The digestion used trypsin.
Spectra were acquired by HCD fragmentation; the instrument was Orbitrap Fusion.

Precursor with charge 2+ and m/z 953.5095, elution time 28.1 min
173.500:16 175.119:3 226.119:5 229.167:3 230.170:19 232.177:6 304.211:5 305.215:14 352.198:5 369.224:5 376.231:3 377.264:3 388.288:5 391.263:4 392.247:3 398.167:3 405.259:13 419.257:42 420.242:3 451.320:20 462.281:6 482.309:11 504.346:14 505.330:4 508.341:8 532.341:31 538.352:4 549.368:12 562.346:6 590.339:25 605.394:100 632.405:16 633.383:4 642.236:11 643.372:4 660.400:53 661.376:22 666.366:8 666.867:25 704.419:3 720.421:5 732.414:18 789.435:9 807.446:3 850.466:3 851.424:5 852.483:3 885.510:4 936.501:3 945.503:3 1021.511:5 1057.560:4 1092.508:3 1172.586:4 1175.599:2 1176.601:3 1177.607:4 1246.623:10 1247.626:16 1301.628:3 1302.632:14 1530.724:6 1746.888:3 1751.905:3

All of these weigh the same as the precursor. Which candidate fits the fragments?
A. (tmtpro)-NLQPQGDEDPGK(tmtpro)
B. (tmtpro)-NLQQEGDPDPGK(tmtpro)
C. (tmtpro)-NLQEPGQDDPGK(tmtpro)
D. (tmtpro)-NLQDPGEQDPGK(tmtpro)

Best fit: A
Matched fragment ions of the b and y series: 12 for A, 9 for B, 10 for C and 9 for D.

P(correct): 99%
Ions assigned: 226.119 int(QP); 305.215 tag ion; 391.263 a1+; 398.167 int(PQGD); 419.257 b1+; 451.320 y1+; 504.346 a2+; 508.341 y2+; 532.341 b2+; 605.394 y3+; 632.405 a3+; 642.236 int(PQGDED); 643.372 b3-NH3+; 660.400 b3+; 720.421 y4+; 885.510 b5+; 1021.511 y7+; 1057.560 b7+; 1246.623 y9+; 1301.628 b9+